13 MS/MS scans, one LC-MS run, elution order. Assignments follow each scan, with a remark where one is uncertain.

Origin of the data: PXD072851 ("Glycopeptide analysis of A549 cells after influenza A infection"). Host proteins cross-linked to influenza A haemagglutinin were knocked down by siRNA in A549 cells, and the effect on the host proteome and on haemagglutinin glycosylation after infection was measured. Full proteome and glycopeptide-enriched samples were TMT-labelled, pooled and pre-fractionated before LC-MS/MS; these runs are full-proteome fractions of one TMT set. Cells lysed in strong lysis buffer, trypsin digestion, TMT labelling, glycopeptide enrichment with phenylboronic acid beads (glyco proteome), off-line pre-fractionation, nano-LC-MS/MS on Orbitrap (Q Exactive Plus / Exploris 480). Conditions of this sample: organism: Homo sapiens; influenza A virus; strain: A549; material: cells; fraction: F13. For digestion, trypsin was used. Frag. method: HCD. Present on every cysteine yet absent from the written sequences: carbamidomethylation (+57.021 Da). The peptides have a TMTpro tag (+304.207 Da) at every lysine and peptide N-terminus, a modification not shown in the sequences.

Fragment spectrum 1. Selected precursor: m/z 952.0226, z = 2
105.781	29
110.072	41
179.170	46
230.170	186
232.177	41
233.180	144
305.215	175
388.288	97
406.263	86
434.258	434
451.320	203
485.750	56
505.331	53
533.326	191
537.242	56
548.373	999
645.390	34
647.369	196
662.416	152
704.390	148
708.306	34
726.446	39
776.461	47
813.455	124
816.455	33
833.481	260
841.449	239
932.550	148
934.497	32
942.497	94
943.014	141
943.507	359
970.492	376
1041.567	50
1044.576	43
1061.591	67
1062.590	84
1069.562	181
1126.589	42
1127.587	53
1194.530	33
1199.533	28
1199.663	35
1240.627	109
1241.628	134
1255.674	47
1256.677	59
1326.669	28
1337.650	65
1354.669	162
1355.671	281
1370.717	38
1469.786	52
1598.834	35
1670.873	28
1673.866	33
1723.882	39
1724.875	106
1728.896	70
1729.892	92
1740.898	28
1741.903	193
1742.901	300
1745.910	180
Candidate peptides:
- EVNGHEVGNNPK selected as M+1, very strong
Calculated monoisotopic mass: 1901.0252 Da; Observed mass: 1902.031 Da (M+1 peak); Stretches of unproven order: none
Ion assignments: imm. H (110.07); whole tag (305.22); a1 (406.26); b1 (434.26); y1 (451.32); b6++ (485.75); a2 (505.33); b2 (533.33); y2 (548.37); y3-NH3 (645.39); b3 (647.37); y3 (662.42); b4 (704.39); y4 (776.46); a5 (813.46); y5-NH3 (816.46); y5 (833.48); b5 (841.45); y6 (932.55); a6 (942.50); parent-NH3++ (943.01); a6 M+1 (943.51); b6 (970.49); a7 (1041.57); y7 (1061.59); y7 M+1 (1062.59); b7 (1069.56); b8 (1126.59); b8 M+1 (1127.59); b9 (1240.63); b9 M+1 (1241.63); y9 (1255.67); y9 M+1 (1256.68); a10 (1326.67); b10-NH3 (1337.65); b10 (1354.67); b10 M+1 (1355.67)

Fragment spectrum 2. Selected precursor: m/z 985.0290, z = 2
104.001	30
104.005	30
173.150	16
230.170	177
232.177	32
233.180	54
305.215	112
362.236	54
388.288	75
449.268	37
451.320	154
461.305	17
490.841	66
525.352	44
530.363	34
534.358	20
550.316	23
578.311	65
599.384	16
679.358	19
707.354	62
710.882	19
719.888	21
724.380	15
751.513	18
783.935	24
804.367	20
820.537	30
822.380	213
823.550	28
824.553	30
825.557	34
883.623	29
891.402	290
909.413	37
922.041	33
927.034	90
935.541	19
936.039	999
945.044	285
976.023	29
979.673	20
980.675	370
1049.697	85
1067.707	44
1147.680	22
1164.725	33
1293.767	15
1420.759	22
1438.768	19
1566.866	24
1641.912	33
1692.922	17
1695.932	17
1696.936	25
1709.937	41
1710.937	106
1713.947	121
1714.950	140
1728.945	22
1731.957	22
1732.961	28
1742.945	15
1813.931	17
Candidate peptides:
- GSEEDS[+79.9663]PKK, very strong
Calculated monoisotopic mass: 1968.0387 Da; Observed mass: 1968.043 Da; Stretches of unproven order: none
Ion assignments: whole tag (305.22); b1 (362.24); b2 (449.27); y1 (451.32); y4-H3PO4++ (525.35); int. PK (530.36); a3 (550.32); b3 (578.31); a4 (679.36); b4 (707.35); b8-H3PO4++ (710.88); b5-H2O (804.37); b5 (822.38); y2 (883.62); b6-H3PO4 (891.40); parent-H3PO4++ (936.04); parent-H2O++ (976.02); y3 (980.68); y4-H3PO4 (1049.70); y4 (1147.68); y5-H3PO4 (1164.73); y6-H3PO4 (1293.77); b8-H3PO4 (1420.76)

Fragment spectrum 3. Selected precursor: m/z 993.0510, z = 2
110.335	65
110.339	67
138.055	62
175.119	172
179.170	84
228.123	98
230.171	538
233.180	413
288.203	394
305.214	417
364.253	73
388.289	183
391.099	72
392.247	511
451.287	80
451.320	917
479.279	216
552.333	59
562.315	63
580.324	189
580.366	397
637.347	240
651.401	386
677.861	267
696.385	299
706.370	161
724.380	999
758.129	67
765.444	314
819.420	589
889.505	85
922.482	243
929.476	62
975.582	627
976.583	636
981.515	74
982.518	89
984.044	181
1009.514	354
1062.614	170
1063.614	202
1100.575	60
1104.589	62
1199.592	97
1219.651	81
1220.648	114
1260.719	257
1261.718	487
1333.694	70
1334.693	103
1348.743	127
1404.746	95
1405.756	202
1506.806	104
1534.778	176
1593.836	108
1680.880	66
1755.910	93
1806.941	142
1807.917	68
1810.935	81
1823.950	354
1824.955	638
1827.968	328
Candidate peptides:
- SSTGSPTSPLNAEK selected as M+1, very strong
Calculated monoisotopic mass: 1983.0770 Da; Observed mass: 1984.087 Da (M+1 peak); Stretches of unproven order: P6-T7, P9-L10
Ion assignments: whole tag (305.21); a1 (364.25); b1 (392.25); a2 (451.29); y1 (451.32); b2 (479.28); a3 (552.33); b3-H2O (562.32); b3 (580.32); y2 (580.37); b4 (637.35); y3 (651.40); a5 (696.39); b5-H2O (706.37); b5 (724.38); y4 (765.44); b7 (922.48); y6 (975.58); y6 M+1 (976.58); a8 (981.52); a8 M+1 (982.52); b8 (1009.51); y7 (1062.61); y7 M+1 (1063.61); b10 (1219.65); b10 M+1 (1220.65); y9 (1260.72); y9 M+1 (1261.72); b11 (1333.69); b11 M+1 (1334.69)

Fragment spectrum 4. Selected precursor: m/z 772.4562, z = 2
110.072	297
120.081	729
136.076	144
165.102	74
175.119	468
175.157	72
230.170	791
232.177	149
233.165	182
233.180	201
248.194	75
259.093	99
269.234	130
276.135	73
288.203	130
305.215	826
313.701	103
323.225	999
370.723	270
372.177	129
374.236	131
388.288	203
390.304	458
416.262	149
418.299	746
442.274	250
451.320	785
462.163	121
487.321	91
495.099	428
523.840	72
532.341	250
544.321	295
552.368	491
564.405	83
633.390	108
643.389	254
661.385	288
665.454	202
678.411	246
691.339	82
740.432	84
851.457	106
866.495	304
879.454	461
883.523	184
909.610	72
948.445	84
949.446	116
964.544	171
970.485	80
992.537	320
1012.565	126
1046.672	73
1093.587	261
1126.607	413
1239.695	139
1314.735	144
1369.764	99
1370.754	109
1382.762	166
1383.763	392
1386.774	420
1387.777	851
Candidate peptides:
- INEW[+31.9898]LTK, strong
Calculated monoisotopic mass: 1542.8903 Da; Observed mass: 1542.898 Da; Stretches of unproven order: none
Ion assignments: whole tag (305.22); a1 (390.30); b1 (418.30); y1 (451.32); int. NEW[+31.9898] (462.16); b2 (532.34); y2 (552.37); a3 (633.39); b3 (661.39); y3 (665.45); a4 (851.46); y4-NH3 (866.50); b4 (879.45); y4 (883.52); a5 (964.54); b5 (992.54); y5 (1012.57); b6 (1093.59); y6 (1126.61)

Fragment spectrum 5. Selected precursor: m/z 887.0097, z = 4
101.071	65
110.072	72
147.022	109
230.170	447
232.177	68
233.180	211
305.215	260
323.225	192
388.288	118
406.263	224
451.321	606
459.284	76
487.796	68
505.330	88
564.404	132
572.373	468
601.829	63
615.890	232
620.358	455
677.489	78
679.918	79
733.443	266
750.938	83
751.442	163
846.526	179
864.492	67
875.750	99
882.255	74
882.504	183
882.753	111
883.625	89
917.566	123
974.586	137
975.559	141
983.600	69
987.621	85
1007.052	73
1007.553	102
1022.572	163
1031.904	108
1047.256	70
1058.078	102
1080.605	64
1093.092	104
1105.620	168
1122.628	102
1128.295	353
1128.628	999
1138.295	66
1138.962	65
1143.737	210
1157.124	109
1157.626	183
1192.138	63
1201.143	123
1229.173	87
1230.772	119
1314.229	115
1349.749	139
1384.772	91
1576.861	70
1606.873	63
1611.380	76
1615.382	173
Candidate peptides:
- TVDLLAGLGAERPETANTAQSPYKK selected as M+2, moderate
- TVDLLAGLGAERPETAN[+0.9840]TAQSPYKK selected as M+1, very weak
- TVDLLAGLGAERPETANTAQ[+0.9840]SPYKK selected as M+1, very weak
Observed mass: 3544.010 Da (M+2 peak)
Ion assignments under the best match: imm. Q (101.07); whole tag (305.22); b1 (406.26); y1 (451.32); b2 (505.33); y4++ (572.37); y5++ (615.89); b3 (620.36); y6++ (679.92); b4 (733.44); b12++ (750.94); b12++ M+1 (751.44); b5 (846.53); parent-NH3++++ (882.26); parent-NH3++++ M+1 (882.50); parent-NH3++++ M+2 (882.75); y2 (883.63); b6 (917.57); b7 (974.59); b17++ (1007.05); b17++ M+1 (1007.55); b19++ (1093.09); y4 (1143.74); b20++ (1157.12); b20++ M+1 (1157.63); y5 (1230.77)

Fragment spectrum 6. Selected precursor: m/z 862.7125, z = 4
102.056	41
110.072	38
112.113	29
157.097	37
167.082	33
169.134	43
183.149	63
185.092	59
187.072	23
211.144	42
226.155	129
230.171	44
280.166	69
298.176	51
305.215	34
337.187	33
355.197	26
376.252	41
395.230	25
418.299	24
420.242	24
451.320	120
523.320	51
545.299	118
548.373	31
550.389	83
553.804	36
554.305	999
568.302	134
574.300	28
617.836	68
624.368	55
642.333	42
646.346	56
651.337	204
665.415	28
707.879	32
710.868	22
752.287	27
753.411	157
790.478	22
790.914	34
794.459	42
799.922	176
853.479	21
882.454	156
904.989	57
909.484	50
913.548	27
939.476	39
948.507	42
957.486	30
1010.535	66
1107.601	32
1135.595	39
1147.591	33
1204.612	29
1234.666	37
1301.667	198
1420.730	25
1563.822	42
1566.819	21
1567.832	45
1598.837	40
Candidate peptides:
- AFTEEGTIVGEISPLPSLPGHTDEDVK selected as M+1, strong
Calculated monoisotopic mass: 3445.8114 Da; Observed mass: 3446.821 Da (M+1 peak); Stretches of unproven order: T7-I12, P14-L15, P16-S17
Ion assignments: imm. E (102.06); imm. H (110.07); int. VG (157.10); int. SP-H2O (167.08); int. PL-CO (183.15); int. SP (185.09); int. EG (187.07); int. PL (211.14); int. ISP-H2O (280.17); int. ISP (298.18); whole tag (305.22); int. SLPG (355.20); b1 (376.25); int. SPLP (395.23); y1 (451.32); b2 (523.32); y2 (550.39); y7++ (574.30); b3 (624.37); y9-H2O++ (642.33); y9++ (651.34); y3 (665.42); y10++ (707.88); b4 (753.41); y12-H2O++ (790.91); y4 (794.46); y12++ (799.92); b5 (882.45); y14++ (904.99); y5 (909.48); b6 (939.48); y15++ (948.51); y6 (1010.54); b8-H2O (1135.60); y7 (1147.59); y8 (1204.61); b9-H2O (1234.67); y9 (1301.67); b11-H2O (1420.73); y12 (1598.84)

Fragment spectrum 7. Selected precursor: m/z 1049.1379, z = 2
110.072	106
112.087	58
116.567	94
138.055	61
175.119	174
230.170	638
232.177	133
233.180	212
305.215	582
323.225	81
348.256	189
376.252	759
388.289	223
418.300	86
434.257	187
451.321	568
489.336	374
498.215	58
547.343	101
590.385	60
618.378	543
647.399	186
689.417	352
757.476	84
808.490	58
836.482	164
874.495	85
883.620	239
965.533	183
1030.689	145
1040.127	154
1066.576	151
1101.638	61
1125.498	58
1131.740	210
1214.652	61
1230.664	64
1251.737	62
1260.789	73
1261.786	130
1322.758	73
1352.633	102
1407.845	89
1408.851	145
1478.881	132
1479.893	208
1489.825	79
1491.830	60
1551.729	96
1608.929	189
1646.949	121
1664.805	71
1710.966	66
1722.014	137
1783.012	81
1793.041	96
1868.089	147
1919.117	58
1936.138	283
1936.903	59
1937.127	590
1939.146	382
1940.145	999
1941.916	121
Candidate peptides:
- ALEAFETFKK selected as M+1, very strong
Calculated monoisotopic mass: 2095.2499 Da; Observed mass: 2096.261 Da (M+1 peak); Stretches of unproven order: none
Ion assignments: whole tag (305.22); a1 (348.26); b1 (376.25); y1 (451.32); b2 (489.34); a3 (590.39); b3 (618.38); b4 (689.42); a5 (808.49); b5 (836.48); y2 (883.62); b6 (965.53); y3 (1030.69); parent-NH3++ (1040.13); b7 (1066.58); y4 (1131.74); y5 (1260.79); y5 M+1 (1261.79); y6 (1407.85); y6 M+1 (1408.85); y7 (1478.88); y7 M+1 (1479.89)

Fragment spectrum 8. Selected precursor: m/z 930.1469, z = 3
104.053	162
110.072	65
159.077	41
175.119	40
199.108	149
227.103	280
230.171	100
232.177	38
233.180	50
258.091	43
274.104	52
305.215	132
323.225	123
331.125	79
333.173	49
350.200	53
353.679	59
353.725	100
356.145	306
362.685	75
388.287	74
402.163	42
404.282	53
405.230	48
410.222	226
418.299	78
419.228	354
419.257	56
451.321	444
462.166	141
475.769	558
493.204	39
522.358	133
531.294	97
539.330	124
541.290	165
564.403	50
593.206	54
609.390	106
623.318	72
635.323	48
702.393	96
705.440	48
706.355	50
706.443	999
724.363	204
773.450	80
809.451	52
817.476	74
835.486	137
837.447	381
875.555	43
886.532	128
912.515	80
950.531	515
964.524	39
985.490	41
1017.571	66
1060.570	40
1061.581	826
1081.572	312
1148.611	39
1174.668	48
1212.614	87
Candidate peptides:
- NGM[+15.9949]TLLMMGSADALPEEPSAK selected as M+1, very strong
Calculated monoisotopic mass: 2786.4150 Da; Observed mass: 2787.419 Da (M+1 peak); Stretches of unproven order: G2-M3, G9-A13
Ion assignments: imm. M (104.05); int. SA (159.08); int. PE-CO (199.11); int. PE (227.10); int. SAD (274.10); whole tag (305.22); int. GSAD (331.13); y4++ (353.73); int. PEE (356.15); b1 (419.26); y1 (451.32); y2 (522.36); y7++ (531.29); y3 (609.39); b3 (623.32); b4-H2O (706.36); y4 (706.44); b4 (724.36); b5-CH4SO (773.45); a5 (809.45); y5-H2O (817.48); y5 (835.49); b5 (837.45); b6-CH4SO (886.53); b6 (950.53); y6 (964.52); b7-CH4SO (1017.57); y7 (1061.58); b7 (1081.57); b8-CH4SO (1148.61); y8 (1174.67); b8 (1212.61)

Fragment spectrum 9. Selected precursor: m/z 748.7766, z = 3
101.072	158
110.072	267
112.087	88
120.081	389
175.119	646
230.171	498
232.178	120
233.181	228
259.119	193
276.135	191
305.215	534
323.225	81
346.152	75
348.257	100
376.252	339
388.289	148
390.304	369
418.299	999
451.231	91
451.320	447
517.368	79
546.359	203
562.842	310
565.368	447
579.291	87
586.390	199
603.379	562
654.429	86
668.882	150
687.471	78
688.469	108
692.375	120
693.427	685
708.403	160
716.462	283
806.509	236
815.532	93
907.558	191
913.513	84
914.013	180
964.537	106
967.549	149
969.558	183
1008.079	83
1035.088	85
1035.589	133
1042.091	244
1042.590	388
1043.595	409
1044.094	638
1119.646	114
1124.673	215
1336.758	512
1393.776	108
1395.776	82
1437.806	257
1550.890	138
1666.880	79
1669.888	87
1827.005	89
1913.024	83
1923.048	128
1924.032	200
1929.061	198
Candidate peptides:
- LFQITPDKIQFER selected as M+1, very strong
Calculated monoisotopic mass: 2242.2971 Da; Observed mass: 2243.308 Da (M+1 peak); Stretches of unproven order: P6-D7, F11-E12
Ion assignments: imm. Q (101.07); imm. R-NH3 (112.09); imm. F (120.08); y1 (175.12); int. FQ (276.14); whole tag (305.22); a1 (390.30); b1 (418.30); y3 (451.23); y6++ (562.84); b2 (565.37); y4 (579.29); y8++ (668.88); y5 (692.38); b3 (693.43); b4 (806.51); b5 (907.56); y12++ (913.51); y12++ M+1 (914.01); b7 (1119.65); y6 (1124.67); y8 (1336.76); y9 (1437.81); y10 (1550.89)

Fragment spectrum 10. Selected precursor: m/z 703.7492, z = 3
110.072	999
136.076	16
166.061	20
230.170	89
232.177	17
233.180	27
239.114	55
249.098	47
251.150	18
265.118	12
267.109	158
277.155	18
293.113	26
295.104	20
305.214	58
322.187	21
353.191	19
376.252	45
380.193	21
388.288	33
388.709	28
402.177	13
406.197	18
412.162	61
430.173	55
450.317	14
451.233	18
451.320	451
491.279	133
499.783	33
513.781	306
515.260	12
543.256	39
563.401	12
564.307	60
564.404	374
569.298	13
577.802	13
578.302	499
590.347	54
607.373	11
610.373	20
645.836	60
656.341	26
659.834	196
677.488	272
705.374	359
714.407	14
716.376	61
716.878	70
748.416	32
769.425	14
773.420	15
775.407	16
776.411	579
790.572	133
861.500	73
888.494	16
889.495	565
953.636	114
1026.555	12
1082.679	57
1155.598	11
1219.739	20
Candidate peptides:
- ADVDAIHEYLLLK selected as M+1, very strong
Calculated monoisotopic mass: 2107.2174 Da; Observed mass: 2108.226 Da (M+1 peak); Stretches of unproven order: none
Ion assignments: imm. H (110.07); imm. Y (136.08); int. HE-CO (239.11); int. HE-H2O (249.10); int. IH (251.15); int. EY-CO (265.12); int. HE (267.11); int. YL (277.16); int. EY (293.11); whole tag (305.21); int. AIH (322.19); b1 (376.25); int. IHE (380.19); int. EYL (406.20); int. HEY-H2O (412.16); int. HEY (430.17); int. AIHE (451.23); y1 (451.32); b2 (491.28); b7++ (513.78); int. IHEY (543.26); y2 (564.40); b8-H2O++ (569.30); b8++ (578.30); b3 (590.35); y7++ (610.37); b9++ (659.83); y3 (677.49); b4 (705.37); b10++ (716.38); b10++ M+1 (716.88); a5 (748.42); b5 (776.41); y4 (790.57); a6 (861.50); b6 (889.50); y5 (953.64); b7 (1026.56); y6 (1082.68); b8 (1155.60); y7 (1219.74)

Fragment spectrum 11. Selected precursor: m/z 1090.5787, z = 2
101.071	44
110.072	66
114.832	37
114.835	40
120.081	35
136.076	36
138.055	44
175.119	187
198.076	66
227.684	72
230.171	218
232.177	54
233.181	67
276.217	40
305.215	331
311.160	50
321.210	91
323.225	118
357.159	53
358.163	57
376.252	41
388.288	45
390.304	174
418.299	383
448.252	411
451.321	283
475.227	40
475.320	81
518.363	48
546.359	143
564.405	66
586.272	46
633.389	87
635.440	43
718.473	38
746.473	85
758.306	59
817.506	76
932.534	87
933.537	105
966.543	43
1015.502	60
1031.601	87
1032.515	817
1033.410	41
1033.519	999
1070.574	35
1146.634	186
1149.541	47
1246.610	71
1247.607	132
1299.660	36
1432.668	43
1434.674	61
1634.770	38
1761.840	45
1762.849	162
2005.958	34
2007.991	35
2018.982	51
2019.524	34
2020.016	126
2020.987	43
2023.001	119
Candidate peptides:
- IGASLADVDPMQLDSSVR selected as M+2, very strong
Calculated monoisotopic mass: 2177.1323 Da; Observed mass: 2179.143 Da (M+2 peak); Stretches of unproven order: P10-D14, S15-V17
Ion assignments: imm. Q (101.07); y1 (175.12); whole tag (305.22); int. PMQ (357.16); a1 (390.30); b1 (418.30); y4 (448.25); b2 (475.32); a3 (518.36); b3 (546.36); b4 (633.39); b5 (746.47); b6 (817.51); b7 (932.53); b7 M+1 (933.54); b8 (1031.60); y9 (1032.52); y9 M+1 (1033.52); b9 (1146.63); y11 (1246.61); y11 M+1 (1247.61); y13 (1432.67)

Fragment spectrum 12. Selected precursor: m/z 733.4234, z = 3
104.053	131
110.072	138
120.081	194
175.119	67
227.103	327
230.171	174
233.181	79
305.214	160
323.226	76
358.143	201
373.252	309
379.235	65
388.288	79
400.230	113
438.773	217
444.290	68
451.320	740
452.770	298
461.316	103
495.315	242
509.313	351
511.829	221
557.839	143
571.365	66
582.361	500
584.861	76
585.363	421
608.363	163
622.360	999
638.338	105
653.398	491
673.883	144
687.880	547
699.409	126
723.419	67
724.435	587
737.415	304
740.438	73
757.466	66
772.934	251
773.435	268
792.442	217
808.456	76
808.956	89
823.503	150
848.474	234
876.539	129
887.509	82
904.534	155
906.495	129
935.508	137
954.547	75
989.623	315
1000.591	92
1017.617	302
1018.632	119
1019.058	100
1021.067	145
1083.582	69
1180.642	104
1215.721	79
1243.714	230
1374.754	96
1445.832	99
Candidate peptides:
- RPAQFLPEMVAAMK selected as M+1, very strong
Calculated monoisotopic mass: 2196.2408 Da; Observed mass: 2197.248 Da (M+1 peak); Stretches of unproven order: P2-Q4
Ion assignments: imm. M (104.05); imm. F (120.08); int. PE (227.10); whole tag (305.21); int. PEM (358.14); b4++ (379.24); y1 (451.32); b5++ (452.77); b1 (461.32); b6++ (509.31); b7++ (557.84); y2 (582.36); b8++ (622.36); y3 (653.40); b9++ (687.88); y4 (724.44); b10++ (737.42); b4-NH3 (740.44); b4 (757.47); b11++ (772.93); b11++ M+1 (773.44); b12++ (808.46); b12++ M+1 (808.96); y5 (823.50); a5 (876.54); b5-NH3 (887.51); b5 (904.53); y6 (954.55); a6 (989.62); b6-NH3 (1000.59); b6 (1017.62); y7 (1083.58); y8 (1180.64); a8 (1215.72); b8 (1243.71); b9 (1374.75)

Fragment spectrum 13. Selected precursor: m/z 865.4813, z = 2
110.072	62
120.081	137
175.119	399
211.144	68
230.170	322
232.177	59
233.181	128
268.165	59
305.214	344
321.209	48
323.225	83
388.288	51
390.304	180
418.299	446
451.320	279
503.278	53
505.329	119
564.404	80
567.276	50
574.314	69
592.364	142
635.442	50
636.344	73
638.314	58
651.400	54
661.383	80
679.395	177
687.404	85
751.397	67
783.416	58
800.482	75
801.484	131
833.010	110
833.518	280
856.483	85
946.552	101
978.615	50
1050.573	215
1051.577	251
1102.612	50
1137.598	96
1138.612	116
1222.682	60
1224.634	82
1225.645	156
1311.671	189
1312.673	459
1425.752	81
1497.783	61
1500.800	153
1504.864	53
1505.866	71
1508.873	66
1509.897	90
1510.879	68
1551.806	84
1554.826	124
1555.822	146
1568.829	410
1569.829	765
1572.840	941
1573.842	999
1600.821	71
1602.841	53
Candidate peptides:
- LSSSPGLFGAFSVR selected as M+1, strong
Calculated monoisotopic mass: 1727.9531 Da; Observed mass: 1728.948 Da (M+1 peak); Stretches of unproven order: P5-L7, G9-V13
Ion assignments: imm. F (120.08); y1 (175.12); int. PGL (268.17); whole tag (305.21); a1 (390.30); b1 (418.30); b2 (505.33); b3 (592.36); y6 (636.34); a4 (651.40); b4-H2O (661.38); b4 (679.40); y7 (783.42); b7 (946.55); y10 (1050.57); y10 M+1 (1051.58); y11 (1137.60); y12 (1224.63); y12 M+1 (1225.65); y13 (1311.67); y13 M+1 (1312.67)